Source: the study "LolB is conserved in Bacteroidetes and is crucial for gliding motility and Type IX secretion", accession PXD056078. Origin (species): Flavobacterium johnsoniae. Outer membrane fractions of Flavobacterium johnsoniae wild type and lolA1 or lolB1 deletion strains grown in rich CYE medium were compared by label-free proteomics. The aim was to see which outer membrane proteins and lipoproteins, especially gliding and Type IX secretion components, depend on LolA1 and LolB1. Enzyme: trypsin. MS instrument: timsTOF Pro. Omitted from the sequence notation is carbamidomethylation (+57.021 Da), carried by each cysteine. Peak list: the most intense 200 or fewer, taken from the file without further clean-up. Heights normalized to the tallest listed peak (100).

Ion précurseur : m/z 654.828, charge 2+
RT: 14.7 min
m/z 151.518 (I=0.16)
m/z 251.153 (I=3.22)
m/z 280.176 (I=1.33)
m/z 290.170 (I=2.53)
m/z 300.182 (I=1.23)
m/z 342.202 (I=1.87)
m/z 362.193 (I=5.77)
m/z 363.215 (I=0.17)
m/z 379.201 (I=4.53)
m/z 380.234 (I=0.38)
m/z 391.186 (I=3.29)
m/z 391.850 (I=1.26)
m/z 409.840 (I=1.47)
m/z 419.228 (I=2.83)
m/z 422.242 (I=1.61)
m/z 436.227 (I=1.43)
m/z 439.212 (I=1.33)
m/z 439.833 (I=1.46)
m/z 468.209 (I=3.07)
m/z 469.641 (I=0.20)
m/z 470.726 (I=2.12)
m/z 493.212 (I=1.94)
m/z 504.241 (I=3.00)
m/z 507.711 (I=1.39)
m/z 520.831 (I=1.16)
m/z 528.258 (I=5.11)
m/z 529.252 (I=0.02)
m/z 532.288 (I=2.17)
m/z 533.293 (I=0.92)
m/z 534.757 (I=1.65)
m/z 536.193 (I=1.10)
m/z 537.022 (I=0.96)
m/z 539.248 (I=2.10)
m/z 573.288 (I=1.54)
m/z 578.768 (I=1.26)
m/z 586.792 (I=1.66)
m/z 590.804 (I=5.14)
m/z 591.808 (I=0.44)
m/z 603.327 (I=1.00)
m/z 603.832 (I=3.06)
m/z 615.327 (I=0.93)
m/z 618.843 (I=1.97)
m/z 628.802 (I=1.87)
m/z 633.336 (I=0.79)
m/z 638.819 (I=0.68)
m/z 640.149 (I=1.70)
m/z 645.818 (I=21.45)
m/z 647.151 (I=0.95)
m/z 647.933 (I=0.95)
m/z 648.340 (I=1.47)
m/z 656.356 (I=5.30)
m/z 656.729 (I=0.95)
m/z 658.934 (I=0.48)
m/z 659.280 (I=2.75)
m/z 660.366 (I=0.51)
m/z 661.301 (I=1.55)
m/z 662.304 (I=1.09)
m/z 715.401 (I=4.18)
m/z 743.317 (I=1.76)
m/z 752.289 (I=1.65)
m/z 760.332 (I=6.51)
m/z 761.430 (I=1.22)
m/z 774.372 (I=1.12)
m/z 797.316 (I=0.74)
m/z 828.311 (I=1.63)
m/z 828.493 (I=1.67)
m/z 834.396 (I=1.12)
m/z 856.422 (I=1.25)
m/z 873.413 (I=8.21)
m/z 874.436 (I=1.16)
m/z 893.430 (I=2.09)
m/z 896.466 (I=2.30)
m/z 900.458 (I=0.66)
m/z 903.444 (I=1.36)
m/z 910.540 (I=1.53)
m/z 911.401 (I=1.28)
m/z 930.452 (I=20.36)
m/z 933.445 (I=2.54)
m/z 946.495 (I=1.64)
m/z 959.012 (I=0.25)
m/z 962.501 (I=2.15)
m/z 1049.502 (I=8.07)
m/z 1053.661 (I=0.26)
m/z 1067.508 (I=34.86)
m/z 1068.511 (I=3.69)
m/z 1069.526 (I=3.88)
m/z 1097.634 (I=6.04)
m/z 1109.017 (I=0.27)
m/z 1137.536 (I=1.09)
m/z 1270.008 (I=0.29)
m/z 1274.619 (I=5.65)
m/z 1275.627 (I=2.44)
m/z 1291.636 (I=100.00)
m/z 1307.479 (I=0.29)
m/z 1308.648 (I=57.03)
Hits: {"QLHGLTMHSER": 0.99}
Formula: C54H89N19O17S
Monoisotopic mass: 1307.6405 Da
Bond coverage: 8 of 10
Interpreted peaks:
  391.186 y3
  528.258 y4
  659.280 y5
  760.332 y6
  873.413 y7
  930.452 y8
  1067.508 y9
  590.804 y10^2+
  379.201 b3
  436.227 b4
  743.317 y6-NH3
  1049.502 y9-H2O
  532.288 b5-NH3
  633.336 b6-NH3
  900.458 b8-H2O
  645.818 p-H2O^2+
  533.293 b5-NH3 M+1
  1068.511 y9 M+1